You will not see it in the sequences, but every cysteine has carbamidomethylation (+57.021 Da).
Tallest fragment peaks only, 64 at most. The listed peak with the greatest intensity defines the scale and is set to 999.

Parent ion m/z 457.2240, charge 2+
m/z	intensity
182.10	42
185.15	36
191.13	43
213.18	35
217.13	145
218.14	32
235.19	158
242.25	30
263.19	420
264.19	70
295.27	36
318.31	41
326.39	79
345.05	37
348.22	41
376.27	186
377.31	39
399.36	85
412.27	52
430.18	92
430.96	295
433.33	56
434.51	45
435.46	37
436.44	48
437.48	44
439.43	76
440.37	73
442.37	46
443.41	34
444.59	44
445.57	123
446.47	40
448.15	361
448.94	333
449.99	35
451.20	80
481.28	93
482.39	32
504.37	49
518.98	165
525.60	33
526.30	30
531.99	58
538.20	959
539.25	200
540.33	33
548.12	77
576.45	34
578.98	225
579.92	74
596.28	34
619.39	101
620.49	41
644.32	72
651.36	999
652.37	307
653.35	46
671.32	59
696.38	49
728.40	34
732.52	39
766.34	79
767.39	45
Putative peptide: FDIGYNGK
Confidence: firm
Chemical formula: C42H60N10O13
Matched intensity: 54%
Measured neutral mass: 912.433 Da
Residues the ladder does not order: N6-K8
Peak annotations:
a2	235.19
b2	263.19
y3	318.31
a3	348.22
b3	376.27
b3 iso1	377.31
b4	433.33
prec-H2O++	448.15
y4	481.28
y4 iso1	482.39
y5	538.20
y5 iso1	539.25
b5	596.28
y6	651.36
y6 iso1	652.37
y7	766.34

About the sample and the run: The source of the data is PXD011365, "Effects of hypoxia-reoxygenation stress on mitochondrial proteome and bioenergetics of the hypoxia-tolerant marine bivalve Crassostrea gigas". This sample is of Magallana gigas origin. Experimental condition: material: gill mitochondria; extract: phosphoprotein-enriched mitochondrial proteins. The protease used was trypsin. Fragment masses are of low resolution, good to about 0.5 m/z.